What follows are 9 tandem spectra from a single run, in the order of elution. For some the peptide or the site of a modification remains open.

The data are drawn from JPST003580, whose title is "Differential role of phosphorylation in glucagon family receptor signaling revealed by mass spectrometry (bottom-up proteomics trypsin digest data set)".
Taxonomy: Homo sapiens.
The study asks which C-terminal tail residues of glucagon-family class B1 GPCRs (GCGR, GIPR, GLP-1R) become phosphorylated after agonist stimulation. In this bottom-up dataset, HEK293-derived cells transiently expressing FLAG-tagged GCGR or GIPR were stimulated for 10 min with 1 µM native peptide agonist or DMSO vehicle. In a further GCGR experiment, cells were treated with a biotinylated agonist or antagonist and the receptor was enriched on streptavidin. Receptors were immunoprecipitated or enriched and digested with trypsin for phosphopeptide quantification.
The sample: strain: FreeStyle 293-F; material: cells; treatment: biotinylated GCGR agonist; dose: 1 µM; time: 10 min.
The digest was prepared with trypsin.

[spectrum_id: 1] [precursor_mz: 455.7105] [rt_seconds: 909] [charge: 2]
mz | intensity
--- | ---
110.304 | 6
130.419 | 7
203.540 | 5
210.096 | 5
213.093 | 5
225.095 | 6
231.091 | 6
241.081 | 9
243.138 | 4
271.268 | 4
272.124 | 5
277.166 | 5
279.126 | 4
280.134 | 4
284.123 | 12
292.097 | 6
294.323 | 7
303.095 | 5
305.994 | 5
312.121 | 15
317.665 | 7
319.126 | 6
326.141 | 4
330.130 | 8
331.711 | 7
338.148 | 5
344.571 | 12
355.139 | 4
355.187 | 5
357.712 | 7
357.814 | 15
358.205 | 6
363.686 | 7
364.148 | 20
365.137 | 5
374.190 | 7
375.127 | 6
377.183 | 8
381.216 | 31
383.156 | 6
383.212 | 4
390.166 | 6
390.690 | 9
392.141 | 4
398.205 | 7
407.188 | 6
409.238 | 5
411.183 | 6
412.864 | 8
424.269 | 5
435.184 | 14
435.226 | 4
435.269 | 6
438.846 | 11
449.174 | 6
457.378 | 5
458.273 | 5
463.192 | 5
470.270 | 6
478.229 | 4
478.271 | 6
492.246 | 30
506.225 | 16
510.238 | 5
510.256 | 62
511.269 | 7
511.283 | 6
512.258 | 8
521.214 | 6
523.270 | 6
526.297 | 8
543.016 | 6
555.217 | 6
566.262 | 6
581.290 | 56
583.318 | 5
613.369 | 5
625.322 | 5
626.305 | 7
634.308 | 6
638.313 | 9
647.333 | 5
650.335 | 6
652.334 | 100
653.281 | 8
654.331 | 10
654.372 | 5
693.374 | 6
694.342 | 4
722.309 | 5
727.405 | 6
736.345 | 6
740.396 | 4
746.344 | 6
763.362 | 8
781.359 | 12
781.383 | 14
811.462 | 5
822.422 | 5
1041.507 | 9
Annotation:
ion	m/z
y3	381.216
y4	510.256
y5	581.290
y6	652.334
y7	781.383
b3	330.130
y4-H2O	492.246
y6-H2O	634.308
y6-H2O++	317.665
y7-H2O	763.362
b2-H2O	241.081
b3-H2O	312.121
b4-H2O	383.156
internal EAA	272.124
Assignment: EEAAEYAK [confident]
Elemental formula: C39H59N9O16 | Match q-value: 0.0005 | Measured neutral mass: 909.406 Da | Order not fixed by the main ion series: Y6-K8

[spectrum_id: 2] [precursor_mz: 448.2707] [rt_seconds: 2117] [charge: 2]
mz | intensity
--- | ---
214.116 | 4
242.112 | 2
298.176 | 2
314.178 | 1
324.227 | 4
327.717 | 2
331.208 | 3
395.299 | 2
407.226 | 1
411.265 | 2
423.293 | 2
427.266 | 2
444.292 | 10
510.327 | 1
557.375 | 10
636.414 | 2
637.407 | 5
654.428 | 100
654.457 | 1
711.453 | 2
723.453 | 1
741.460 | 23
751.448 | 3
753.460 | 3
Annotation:
ion	m/z
y3	331.208
y4	444.292
y5	557.375
y3-NH3	314.178
y4-NH3	427.266
Assignment: (pyro)-QVQLLGVR [probable]
Elemental formula: C40H70N12O11 | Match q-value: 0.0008 | Measured neutral mass: 894.527 Da | Order not fixed by the main ion series: Q1-Q3, G6-R8

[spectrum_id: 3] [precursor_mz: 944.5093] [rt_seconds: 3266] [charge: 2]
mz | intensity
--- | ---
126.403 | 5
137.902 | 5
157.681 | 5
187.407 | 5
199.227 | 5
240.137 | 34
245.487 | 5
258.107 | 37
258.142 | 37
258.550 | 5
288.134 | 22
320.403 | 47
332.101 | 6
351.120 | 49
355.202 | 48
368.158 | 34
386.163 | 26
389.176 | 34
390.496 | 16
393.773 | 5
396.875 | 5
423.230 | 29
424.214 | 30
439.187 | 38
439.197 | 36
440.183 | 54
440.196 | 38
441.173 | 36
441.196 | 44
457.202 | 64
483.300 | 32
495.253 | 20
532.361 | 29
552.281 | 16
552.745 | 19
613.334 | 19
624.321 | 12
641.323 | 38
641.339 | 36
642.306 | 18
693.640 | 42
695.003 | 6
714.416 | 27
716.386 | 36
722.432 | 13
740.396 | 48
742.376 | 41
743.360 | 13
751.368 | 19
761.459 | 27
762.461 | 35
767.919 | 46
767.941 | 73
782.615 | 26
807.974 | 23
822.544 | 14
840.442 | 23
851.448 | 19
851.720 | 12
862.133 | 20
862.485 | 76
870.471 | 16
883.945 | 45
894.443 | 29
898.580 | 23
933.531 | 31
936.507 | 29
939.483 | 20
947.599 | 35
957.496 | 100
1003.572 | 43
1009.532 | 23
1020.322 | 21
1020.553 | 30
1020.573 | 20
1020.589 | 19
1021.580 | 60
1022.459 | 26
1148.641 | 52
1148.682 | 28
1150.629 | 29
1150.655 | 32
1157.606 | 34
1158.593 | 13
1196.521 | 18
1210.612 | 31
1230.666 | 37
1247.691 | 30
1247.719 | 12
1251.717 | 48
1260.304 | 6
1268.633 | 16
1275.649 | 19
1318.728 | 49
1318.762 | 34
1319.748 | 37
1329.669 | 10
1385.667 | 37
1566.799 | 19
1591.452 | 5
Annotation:
ion	m/z
y7	761.459
y8	862.485
y9	933.531
y10	1020.573
y11	1148.641
y12	1247.691
y13	1318.728
b2	258.107
b3	386.163
b4	457.202
b6	641.323
b7	740.396
b13	1329.669
y12-NH3	1230.666
b3-H2O	368.158
b4-H2O	439.197
b4-NH3	440.183
b5-H2O	552.281
b12-H2O	1210.612
Assignment: EQQALAVQSATTTLSALR [confident]
Elemental formula: C79H138N24O29 | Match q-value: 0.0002 | Measured neutral mass: 1887.004 Da | Order not fixed by the main ion series: E1-Q2, L14-R18

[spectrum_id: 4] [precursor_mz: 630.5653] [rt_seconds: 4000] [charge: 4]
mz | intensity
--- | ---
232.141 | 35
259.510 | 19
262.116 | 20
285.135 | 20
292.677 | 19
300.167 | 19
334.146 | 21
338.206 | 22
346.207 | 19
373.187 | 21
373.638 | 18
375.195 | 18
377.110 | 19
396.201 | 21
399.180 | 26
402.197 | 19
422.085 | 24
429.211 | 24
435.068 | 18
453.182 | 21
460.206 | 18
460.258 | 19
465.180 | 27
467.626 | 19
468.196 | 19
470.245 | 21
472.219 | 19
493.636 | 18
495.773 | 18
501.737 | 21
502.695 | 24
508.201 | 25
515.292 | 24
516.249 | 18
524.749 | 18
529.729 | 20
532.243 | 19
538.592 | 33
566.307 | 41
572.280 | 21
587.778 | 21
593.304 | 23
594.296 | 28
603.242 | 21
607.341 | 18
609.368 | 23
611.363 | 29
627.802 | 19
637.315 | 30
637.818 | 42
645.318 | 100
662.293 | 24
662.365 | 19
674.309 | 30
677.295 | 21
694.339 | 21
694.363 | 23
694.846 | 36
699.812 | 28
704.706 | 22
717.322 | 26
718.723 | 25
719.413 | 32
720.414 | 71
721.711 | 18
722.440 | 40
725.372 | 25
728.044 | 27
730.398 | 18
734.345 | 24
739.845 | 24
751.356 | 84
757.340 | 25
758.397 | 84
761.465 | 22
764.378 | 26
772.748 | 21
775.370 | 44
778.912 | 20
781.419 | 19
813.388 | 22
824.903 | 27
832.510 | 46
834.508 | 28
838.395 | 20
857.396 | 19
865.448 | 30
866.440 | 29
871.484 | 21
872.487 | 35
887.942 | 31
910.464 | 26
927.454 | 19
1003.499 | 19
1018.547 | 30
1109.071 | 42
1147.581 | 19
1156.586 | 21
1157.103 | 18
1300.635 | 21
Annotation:
ion	m/z
y2	232.141
y4	460.258
y7	865.448
y10++	587.778
y11++	637.315
y12++	694.339
y13++	751.356
y14++	824.903
b5	645.318
b6	758.397
b7	871.484
b8	1018.547
y6-H2O	734.345
y11++ isotope	637.818
y12++ isotope	694.846
Assignment: VNFHFILFNNVDGHLYELDGR [confident]
Elemental formula: C117H167N31O32 | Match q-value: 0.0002 | Measured neutral mass: 2518.232 Da | Order not fixed by the main ion series: V1-F5, D12-H14, L15-E17, L18-D19, G20-R21

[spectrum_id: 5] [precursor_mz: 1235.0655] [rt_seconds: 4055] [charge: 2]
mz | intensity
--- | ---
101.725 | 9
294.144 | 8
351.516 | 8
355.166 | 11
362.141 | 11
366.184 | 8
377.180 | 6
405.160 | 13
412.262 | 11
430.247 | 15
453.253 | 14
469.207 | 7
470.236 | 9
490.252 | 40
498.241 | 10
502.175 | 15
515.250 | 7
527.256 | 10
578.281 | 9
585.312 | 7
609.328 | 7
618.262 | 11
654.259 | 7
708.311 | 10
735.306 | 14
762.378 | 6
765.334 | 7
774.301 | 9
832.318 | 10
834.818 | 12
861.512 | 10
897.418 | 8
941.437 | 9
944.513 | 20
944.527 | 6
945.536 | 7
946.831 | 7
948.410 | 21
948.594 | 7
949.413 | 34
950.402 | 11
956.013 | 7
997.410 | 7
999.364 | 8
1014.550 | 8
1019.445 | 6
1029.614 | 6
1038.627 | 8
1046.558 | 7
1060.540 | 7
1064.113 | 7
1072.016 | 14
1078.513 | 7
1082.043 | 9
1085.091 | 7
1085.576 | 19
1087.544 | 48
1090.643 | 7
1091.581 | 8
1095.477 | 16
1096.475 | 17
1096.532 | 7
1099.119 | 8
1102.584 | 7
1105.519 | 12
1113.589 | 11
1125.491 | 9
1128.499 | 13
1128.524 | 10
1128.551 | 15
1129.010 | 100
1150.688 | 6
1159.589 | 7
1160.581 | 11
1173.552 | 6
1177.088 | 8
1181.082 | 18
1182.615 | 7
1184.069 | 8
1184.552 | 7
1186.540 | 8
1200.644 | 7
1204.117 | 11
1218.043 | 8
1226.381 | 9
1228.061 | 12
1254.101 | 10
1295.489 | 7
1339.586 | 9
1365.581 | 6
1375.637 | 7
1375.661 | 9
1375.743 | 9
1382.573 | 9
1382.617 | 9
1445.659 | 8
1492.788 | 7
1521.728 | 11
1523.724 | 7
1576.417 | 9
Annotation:
ion	m/z
y4	490.252
y9	1087.544
y13	1521.728
y19++	1128.499
b8	948.410
b9	1095.477
b3-NH3	294.144
b7-NH3	832.318
b9 isotope	1096.475
Assignment: VNPFC(cam)C(cam)AVFSEAPNSWIVEDK [probable]
Elemental formula: C110H161N27O34S2 | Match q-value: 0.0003 | Measured neutral mass: 2468.116 Da | Order not fixed by the main ion series: V1-N2, P3-V8, S10-A12, P13-I17, V18-K21

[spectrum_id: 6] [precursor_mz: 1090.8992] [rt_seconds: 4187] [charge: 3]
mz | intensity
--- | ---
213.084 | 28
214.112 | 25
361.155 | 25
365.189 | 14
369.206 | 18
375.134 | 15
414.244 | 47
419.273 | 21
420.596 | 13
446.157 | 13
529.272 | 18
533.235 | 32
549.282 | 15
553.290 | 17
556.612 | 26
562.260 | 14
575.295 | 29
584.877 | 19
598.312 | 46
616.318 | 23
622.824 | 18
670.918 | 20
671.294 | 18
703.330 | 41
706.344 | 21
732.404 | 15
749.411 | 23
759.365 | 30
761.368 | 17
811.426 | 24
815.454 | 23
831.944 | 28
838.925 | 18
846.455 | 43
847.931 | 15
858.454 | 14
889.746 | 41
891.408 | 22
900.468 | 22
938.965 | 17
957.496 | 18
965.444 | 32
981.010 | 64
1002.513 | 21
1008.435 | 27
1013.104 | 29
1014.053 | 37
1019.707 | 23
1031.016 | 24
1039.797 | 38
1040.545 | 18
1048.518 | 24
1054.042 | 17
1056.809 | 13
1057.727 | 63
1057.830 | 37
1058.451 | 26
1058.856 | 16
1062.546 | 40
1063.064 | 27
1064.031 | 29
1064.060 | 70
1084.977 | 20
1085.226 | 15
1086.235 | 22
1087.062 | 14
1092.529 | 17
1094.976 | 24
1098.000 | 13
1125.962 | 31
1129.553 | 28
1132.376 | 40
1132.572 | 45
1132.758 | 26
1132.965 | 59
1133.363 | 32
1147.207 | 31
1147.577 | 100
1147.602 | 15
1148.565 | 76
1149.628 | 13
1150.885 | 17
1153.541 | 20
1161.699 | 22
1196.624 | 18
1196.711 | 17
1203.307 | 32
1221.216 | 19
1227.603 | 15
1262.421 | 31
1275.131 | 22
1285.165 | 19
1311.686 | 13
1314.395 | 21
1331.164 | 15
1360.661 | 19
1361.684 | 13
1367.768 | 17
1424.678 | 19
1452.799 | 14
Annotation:
ion	m/z
y4	414.244
y5	529.272
y7	703.330
y11	1147.577
y13	1360.661
y19++	981.010
b11++	598.312
b20++	1062.546
y11-H2O	1129.553
y16-NH3++	838.925
b20-NH3++	1054.042
prec-NH3+++	1085.226
Assignment: NHPFYVPLGAVDPGLLGYNVPALYSSDPAAR [possible]
Measured neutral mass: 3269.676 Da

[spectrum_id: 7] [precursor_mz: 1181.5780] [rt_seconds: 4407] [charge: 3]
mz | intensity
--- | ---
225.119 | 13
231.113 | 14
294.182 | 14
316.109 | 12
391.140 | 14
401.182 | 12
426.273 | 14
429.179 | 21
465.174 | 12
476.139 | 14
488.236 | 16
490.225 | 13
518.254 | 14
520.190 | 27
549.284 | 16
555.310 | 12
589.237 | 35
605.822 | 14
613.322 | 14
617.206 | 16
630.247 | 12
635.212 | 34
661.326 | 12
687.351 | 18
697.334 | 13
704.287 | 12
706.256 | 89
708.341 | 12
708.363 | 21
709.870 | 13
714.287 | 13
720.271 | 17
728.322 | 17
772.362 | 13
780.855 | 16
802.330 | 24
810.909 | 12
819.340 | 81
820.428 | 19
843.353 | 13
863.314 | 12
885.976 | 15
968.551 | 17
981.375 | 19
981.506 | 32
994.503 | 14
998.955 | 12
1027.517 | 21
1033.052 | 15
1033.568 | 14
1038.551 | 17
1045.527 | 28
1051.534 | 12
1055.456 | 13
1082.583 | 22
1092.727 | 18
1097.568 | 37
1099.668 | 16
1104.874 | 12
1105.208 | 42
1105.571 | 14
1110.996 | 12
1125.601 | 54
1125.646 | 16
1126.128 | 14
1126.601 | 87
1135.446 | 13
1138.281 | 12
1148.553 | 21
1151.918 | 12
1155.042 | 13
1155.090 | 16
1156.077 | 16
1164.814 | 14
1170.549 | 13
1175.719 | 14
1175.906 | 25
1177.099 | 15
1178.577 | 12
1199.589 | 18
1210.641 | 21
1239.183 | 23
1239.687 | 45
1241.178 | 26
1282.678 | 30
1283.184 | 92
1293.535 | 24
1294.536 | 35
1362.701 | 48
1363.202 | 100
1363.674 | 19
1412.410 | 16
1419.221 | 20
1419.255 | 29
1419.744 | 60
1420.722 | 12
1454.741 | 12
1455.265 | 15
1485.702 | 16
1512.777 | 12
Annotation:
ion	m/z
y10	1097.568
y10++	549.284
y11	1210.641
y11++	605.822
y21++	1125.601
y23++	1239.183
y24++	1282.678
y25++	1362.701
y26++	1419.255
y27++	1454.741
y29+++	1051.534
y30+++	1104.874
y31+++	1148.553
b2	231.113
b3	391.140
b4	520.190
b5	635.212
b6	706.256
b7	819.340
b11	1293.535
b5-H2O	617.206
prec-NH3+++	1175.906
y30+++ isotope	1105.208
y23++ isotope	1239.687
b11 isotope	1294.536
y25++ isotope	1363.202
Assignment: VMC(cam)EDALC(cam)SNLSVENAAEILILADLHSADQLK [probable]
Elemental formula: C149H248N40O53S3 | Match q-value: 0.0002 | Measured neutral mass: 3541.712 Da | Order not fixed by the main ion series: N10-L11, S12-I21, A23-K32

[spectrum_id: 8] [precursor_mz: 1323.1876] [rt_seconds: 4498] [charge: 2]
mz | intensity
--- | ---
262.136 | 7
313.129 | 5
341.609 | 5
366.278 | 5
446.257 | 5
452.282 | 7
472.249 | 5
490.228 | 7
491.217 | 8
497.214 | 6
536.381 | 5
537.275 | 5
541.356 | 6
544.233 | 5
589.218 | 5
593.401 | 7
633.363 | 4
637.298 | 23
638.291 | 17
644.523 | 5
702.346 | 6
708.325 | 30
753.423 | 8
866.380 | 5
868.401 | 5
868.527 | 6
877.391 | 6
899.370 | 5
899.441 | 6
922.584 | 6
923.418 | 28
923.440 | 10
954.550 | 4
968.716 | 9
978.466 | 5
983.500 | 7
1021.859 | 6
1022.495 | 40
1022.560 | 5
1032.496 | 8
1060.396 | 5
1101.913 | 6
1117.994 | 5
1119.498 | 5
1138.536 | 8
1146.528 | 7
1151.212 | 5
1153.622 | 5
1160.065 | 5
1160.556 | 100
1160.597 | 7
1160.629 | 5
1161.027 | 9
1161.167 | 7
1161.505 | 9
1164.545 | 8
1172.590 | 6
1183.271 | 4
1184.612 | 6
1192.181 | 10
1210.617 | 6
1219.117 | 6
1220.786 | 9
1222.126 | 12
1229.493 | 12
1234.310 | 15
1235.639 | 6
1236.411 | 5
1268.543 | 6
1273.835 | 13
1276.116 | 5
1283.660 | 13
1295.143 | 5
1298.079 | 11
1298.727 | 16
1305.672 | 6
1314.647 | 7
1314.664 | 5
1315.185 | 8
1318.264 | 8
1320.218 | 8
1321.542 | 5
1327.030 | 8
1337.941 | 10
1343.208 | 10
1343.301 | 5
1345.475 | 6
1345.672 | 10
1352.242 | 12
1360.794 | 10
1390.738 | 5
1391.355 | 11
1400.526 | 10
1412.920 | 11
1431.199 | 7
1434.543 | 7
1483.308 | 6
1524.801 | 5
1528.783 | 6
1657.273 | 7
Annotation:
ion	m/z
y4	490.228
y5	637.298
y6	708.325
y9	923.418
y10	1022.495
y22++	1160.556
b5	536.381
b6	593.401
b7	753.423
b11	1153.622
b14	1524.801
y13-H2O	1345.672
prec-NH3++	1314.664
Assignment: VLLPLGC(cam)LSEAEELVVGSAAFGEER [probable]
Elemental formula: C116H189N29O39S | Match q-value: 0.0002 | Measured neutral mass: 2644.361 Da | Order not fixed by the main ion series: V1-L3, P4-L5, L8-A11, E12-L14, G17-A19, G22-R25

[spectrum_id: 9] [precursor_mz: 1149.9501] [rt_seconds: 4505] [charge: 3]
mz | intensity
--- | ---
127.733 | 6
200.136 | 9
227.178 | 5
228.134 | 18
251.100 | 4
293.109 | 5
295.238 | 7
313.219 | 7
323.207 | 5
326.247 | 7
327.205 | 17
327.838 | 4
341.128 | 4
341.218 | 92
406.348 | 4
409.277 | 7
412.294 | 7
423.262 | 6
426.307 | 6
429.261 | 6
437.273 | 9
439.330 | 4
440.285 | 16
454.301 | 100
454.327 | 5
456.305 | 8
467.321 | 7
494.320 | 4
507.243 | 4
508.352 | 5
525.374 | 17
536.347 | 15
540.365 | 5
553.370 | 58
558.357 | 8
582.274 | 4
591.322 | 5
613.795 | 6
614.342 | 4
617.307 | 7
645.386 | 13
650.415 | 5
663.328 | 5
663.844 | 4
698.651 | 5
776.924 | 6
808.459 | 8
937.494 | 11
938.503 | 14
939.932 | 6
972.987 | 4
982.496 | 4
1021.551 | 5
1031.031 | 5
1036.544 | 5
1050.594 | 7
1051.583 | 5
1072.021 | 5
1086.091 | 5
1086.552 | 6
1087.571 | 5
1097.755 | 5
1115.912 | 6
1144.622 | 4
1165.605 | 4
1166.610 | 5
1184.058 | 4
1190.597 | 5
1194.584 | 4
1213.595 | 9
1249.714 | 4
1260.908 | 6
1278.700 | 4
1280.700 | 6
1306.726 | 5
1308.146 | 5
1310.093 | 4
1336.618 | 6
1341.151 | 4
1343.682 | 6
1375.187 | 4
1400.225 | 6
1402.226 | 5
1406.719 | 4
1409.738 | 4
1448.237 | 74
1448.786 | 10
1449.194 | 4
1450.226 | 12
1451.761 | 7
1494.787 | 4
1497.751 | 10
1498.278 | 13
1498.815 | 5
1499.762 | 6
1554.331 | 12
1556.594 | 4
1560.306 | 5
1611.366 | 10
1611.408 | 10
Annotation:
ion	m/z
y5	558.357
y6	645.386
y7	808.459
y8	937.494
y9	1050.594
y10	1165.605
y11	1278.700
y25++	1448.237
y26++	1497.751
y27++	1554.331
y27+++	1036.544
b2	228.134
b3	341.218
b4	454.301
b5	553.370
b6	650.415
b24++	1402.226
y4-H2O	412.294
b3-H2O	323.207
b4-NH3	437.273
b5-NH3	536.347
a2	200.136
a3	313.219
a4	426.307
a5	525.374
internal ILLV	439.330
internal ETLY	507.243
y10 isotope	1166.610
Assignment: NILLVPIAFTSDHIETLYELDIEYSQVLAK [probable]
Elemental formula: C160H251N35O49 | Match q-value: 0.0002 | Measured neutral mass: 3446.828 Da | Order not fixed by the main ion series: N1-I2, I7-E19, Q26-K30